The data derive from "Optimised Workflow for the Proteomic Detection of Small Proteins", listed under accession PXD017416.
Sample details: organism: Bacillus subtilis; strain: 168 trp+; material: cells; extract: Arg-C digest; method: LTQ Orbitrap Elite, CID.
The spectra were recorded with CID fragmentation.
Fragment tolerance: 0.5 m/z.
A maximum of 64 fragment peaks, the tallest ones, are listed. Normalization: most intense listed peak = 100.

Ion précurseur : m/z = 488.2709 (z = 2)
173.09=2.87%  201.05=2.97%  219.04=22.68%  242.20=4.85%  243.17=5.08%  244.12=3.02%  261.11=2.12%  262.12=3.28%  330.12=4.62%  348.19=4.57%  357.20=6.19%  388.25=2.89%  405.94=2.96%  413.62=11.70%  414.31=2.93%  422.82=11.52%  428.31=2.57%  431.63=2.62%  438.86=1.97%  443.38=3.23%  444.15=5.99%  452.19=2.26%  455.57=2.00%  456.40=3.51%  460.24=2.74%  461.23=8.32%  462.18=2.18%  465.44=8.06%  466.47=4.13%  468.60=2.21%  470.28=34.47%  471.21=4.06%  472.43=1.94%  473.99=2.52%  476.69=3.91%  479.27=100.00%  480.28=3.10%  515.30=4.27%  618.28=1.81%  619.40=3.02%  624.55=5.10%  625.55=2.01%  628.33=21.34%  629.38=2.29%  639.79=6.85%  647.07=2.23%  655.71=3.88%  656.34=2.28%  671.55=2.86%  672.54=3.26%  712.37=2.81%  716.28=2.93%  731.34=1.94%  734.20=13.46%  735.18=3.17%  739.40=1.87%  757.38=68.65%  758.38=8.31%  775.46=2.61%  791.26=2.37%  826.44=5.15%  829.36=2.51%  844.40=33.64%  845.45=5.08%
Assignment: KLDGTLESL
Confidence: 99%
PTMs: none
Chemical formula: C42H74N10O16
Mass error: -1.2 ppm
Backbone bonds with an ion: 6 of 8
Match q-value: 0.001
Residues whose order the peaks leave open: K1-L2, G4-T5
Marked peaks:
| m/z | ion |
|---|---|
| 219.04 | y2 |
| 348.19 | y3 |
| 461.23 | y4 |
| 619.40 | y6 |
| 734.20 | y7 |
| 242.20 | b2 |
| 357.20 | b3 |
| 515.30 | b5 |
| 628.33 | b6 |
| 757.38 | b7 |
| 844.40 | b8 |
| 422.82 | b8++ |
| 201.05 | y2-H2O |
| 330.12 | y3-H2O |
| 716.28 | y7-H2O |
| 829.36 | y8-H2O |
| 739.40 | b7-H2O |
| 826.44 | b8-H2O |
| 479.27 | precursor-H2O++ |
| 462.18 | y4 isotope |
| 629.38 | b6 isotope |
| 735.18 | y7 isotope |
| 758.38 | b7 isotope |
| 845.45 | b8 isotope |